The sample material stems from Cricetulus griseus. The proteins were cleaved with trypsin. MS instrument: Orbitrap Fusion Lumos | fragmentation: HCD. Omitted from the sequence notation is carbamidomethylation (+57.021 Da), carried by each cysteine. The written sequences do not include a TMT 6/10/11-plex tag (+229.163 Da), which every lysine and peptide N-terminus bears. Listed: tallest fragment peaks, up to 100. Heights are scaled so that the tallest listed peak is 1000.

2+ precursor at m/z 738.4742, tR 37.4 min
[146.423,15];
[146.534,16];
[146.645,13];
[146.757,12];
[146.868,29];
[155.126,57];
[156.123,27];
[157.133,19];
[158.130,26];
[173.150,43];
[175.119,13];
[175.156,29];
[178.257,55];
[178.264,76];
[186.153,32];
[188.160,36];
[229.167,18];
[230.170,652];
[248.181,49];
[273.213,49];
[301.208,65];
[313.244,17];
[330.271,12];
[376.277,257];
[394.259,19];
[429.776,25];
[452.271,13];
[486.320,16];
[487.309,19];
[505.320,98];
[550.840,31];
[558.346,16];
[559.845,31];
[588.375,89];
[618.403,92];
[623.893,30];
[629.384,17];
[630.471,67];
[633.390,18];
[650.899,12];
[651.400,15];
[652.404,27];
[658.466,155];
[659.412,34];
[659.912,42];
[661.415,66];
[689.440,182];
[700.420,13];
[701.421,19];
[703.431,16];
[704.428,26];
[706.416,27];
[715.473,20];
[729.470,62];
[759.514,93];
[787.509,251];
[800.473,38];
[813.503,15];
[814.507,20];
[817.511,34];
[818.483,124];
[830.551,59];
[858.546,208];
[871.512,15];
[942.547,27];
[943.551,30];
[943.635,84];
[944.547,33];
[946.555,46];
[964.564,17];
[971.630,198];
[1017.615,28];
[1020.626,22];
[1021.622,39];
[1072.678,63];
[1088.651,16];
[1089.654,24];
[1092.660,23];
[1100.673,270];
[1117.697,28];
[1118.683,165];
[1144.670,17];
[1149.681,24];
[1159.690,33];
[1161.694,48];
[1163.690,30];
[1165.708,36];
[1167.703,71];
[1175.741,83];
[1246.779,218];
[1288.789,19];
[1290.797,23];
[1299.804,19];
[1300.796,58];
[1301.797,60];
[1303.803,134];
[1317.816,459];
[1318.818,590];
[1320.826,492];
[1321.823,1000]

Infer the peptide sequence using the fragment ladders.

The 2+ precursor ion, m/z 738.4742, has neutral mass 1474.934 Da.

y ladder from the C-terminus, baseline water + proton = 19.018:
y1 376.277: +357.259 = K(+229.16)
y2 505.320: +129.043 = E
y3 618.403: +113.083 = L/I
y4 689.440: +71.037 = A
y5 818.483: +129.043 = E
y6 1175.741: +357.258 = K(+229.16)
The gap from the last y ion to the whole peptide (MH+) is 300.20, which corresponds to A with the terminal +229.16

From the N-terminus, the b series, with one proton (1.007) as its origin:
b1 301.208: +300.201 = A with the terminal +229.16
b2 658.466: +357.258 = K(+229.16)
b3 787.509: +129.043 = E
b4 858.546: +71.037 = A
b5 971.630: +113.084 = L/I
b6 1100.673: +129.043 = E
MH+ less water exceeds the last b ion by 357.26, corresponding to K(+229.16)

The match is the peptide AKEALEK. Its calculated mass is 1474.933 Da. The ladders do not distinguish L from I.

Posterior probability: 0.99
Interpreted peaks: y1 at 376.277, y2 at 505.320, y3 at 618.403, y4 at 689.440, y5 at 818.483, y6 at 1175.741, y6 2+ at 588.375, b1 at 301.208, b2 at 658.466, b3 at 787.509, b4 at 858.546, b4 2+ at 429.776, b5 at 971.630, b5 2+ at 486.320, b6 at 1100.673, b6 2+ at 550.840, y2-H2O at 487.309, y5-H2O at 800.473, a1 at 273.213, a2 at 630.471, a3 at 759.514, a4 at 830.551, a5 at 943.635, a6 at 1072.678, precursor-H2O 2+ at 729.470, internal-KEA at 558.346, intact tag at 230.170